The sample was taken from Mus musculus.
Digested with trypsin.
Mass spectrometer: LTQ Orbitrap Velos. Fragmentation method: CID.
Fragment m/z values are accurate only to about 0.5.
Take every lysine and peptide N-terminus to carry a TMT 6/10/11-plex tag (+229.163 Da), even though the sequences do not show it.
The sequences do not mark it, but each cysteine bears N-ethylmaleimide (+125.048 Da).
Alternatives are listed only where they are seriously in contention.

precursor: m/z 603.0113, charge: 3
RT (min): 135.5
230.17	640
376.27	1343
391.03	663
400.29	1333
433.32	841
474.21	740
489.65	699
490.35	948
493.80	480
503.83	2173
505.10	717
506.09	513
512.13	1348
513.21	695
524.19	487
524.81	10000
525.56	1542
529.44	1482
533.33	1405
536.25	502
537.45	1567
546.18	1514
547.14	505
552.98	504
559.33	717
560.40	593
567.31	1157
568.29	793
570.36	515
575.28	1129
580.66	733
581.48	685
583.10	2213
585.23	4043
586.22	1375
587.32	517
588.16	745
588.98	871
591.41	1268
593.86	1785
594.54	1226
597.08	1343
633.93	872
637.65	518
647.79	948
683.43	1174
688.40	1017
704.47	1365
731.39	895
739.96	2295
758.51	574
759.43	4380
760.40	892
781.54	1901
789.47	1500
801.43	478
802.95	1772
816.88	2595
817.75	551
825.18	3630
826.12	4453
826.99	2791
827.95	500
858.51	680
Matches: no reliable match